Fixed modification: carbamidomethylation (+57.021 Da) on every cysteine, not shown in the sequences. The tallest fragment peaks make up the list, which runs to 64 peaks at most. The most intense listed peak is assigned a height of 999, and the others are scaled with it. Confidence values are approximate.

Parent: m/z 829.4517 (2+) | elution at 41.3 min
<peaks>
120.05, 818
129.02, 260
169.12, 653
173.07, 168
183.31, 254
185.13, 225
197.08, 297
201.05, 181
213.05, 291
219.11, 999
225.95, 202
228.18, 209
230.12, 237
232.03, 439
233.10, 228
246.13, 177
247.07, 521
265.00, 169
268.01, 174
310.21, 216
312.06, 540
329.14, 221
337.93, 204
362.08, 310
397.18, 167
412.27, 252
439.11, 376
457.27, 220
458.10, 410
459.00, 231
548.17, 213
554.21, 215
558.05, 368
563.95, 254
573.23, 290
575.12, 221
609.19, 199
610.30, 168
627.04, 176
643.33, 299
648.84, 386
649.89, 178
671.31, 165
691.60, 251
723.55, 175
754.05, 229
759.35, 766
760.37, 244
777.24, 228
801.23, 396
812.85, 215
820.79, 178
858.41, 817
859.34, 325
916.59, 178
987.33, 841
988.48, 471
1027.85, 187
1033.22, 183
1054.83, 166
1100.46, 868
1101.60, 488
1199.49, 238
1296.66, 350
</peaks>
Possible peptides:
1. FVDPVLEVWDIIGR: 0.99
Modified residues: none
Calculated monoisotopic mass: 1656.8875 Da
Error: +0.8 ppm
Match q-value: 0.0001
Measured neutral mass: 1656.889 Da
Assigned peaks: a2+ 219.11, y2+ 232.03, b2+ 247.07, b3+ 362.08, y4+ 458.10, y5+ 573.23, a6+ 643.33, y11++ 648.84, b6+ 671.31, y6+ 759.35, y6+ iso1 760.37, y7+ 858.41, y7+ iso1 859.34, y8+ 987.33, y8+ iso1 988.48, y9+ 1100.46, y9+ iso1 1101.60, y10+ 1199.49, y11+ 1296.66

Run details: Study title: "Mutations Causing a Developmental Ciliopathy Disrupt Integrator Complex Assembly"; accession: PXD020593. Organisms in this study: Drosophila melanogaster and Homo sapiens. The sample: strain: S2. Digestion protease: trypsin. Instrument | Orbitrap Fusion. Low-resolution MS/MS; allow 0.5 m/z on fragment masses.